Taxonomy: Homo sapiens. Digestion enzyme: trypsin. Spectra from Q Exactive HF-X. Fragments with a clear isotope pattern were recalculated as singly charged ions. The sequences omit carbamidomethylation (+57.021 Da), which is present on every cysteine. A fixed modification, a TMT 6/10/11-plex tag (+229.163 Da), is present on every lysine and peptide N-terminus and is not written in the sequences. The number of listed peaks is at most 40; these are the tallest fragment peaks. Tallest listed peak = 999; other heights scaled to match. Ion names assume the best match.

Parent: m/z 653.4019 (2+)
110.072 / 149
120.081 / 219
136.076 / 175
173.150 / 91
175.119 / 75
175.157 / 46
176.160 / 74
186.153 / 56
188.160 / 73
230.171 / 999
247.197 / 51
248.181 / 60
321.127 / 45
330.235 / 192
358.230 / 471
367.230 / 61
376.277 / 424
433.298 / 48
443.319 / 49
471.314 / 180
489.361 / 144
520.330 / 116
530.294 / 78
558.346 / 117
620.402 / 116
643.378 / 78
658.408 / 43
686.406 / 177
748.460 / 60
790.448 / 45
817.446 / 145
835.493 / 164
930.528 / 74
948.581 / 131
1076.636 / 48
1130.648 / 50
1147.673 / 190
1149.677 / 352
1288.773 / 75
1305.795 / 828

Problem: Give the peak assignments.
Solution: 230.171 = whole tag, 330.235 = a1, 358.230 = b1, 376.277 = y1, 443.319 = a2, 471.314 = b2, 489.361 = y2, 558.346 = b3, 620.402 = y3, 658.408 = a4, 686.406 = b4, 748.460 = y4, 817.446 = b5, 835.493 = y5, 930.528 = b6, 948.581 = y6, 1305.795 = precursor

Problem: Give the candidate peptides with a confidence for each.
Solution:
#1 QLSQMLK - very high, 99%

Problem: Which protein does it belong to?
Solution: Inositol 1,4,5-trisphosphate-gated calcium channel ITPR3 (ITPR3, Q14573), residues 2095 to 2101.

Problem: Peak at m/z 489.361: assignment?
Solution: Ion y2 is the peak at m/z 489.361: the last 2 residues (LK), charge 1+.

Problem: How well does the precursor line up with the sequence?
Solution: The computed m/z is 653.4019; the error is therefore 0.0 ppm.

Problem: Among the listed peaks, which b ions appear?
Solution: b1, b2, b3, b4, b5 and b6.